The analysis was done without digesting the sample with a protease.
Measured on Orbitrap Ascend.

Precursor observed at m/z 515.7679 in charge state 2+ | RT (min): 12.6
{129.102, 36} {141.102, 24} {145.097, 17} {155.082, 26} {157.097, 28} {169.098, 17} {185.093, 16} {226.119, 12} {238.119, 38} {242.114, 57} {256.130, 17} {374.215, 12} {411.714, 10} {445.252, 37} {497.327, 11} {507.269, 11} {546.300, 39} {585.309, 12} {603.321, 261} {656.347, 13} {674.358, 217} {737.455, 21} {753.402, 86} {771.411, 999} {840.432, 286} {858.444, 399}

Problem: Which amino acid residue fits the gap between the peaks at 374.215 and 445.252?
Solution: They sit 71.037 apart, and that matches alanine (A) (residue mass 71.037).

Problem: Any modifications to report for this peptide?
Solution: Nope.

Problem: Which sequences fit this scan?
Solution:
1. ATSPAGTAQAR [firm]

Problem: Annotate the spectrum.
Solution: int PA-CO at 141.102, a2 at 145.097, b2-H2O at 155.082, int SP-CO at 157.097, int PA at 169.098, int SP at 185.093, int PAG at 226.119, int SPA-H2O at 238.119, b3-H2O at 242.114, int SPA at 256.130, y3 at 374.215, y4 at 445.252, y5 at 546.300, y6-H2O at 585.309, y6 at 603.321, y7-H2O at 656.347, y7 at 674.358, y8-H2O at 753.402, y8 at 771.411, y9-H2O at 840.432, y9 at 858.444

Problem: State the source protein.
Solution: Basement membrane-specific heparan sulfate proteoglycan core protein (HSPG2, P98160), residues 2027 to 2037.

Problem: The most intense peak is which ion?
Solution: The annotation at m/z 771.411 is y8, which stands for the last 8 residues (PAGTAQAR), charge 1+.

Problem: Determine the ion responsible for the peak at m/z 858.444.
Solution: Identity of m/z 858.444: y9 - the last 9 residues (SPAGTAQAR), charge 1+.

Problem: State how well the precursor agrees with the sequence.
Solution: Against the calculated m/z of 515.7674, the error is +0.9 ppm.